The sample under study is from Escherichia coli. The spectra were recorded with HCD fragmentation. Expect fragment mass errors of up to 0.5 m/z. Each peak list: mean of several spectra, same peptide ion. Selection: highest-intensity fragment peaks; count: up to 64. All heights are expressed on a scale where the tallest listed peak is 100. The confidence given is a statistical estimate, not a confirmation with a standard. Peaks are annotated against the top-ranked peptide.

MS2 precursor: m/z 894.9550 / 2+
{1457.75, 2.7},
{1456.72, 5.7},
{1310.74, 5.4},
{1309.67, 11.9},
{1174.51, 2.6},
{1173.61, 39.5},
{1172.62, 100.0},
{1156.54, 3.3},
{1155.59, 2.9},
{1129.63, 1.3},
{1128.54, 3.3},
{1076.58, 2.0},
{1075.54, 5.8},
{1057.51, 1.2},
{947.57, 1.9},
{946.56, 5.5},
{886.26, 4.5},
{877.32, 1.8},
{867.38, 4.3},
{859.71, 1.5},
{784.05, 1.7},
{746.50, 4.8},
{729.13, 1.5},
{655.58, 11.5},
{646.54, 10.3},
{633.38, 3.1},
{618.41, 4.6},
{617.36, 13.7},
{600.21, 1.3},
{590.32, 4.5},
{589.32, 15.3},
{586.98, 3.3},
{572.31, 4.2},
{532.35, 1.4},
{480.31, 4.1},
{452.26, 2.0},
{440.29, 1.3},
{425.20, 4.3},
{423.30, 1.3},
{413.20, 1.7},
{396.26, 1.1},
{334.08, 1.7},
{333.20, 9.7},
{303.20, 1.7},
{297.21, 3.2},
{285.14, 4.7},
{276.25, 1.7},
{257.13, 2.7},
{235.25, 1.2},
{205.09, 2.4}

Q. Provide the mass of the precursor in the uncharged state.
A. Applying (m/z − 1.00728) × 2 yields 1787.895 Da.

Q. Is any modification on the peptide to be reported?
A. Nope.

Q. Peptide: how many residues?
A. Its length is 16 residues.

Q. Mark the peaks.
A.
ion	m/z
b2	205.09
y3-H2O	285.14
y3	303.20
b3	333.20
y4-H2O	413.20
a4	452.26
b4	480.31
y5	532.35
y11++	586.98
a5	589.32
b5	617.36
b5 iso1	618.41
y6	633.38
y12-H2O++	646.54
y12++	655.58
y7	746.50
y9	946.56
y9 iso1	947.57
y10	1075.54
y10 iso1	1076.58
a10	1128.54
y11-NH3	1155.59
b10	1156.54
y11	1172.62
y11 iso1	1173.61
y12	1309.67
y12 iso1	1310.74
y13	1456.72
y13 iso1	1457.75

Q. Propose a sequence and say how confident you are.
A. GFQFHPESILTTQGAR - firm, 99%

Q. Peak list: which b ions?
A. b2, b3, b4, b5 and b10.

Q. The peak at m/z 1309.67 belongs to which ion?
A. That peak, m/z 1309.67, is y12: the last 12 residues (HPESILTTQGAR), charge 1+.

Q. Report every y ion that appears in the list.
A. y3, y5, y6, y7, y9, y10, y11, y12 and y13.

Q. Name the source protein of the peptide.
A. Bifunctional protein TrpGD (trpGD, P00904), residues 166 to 181.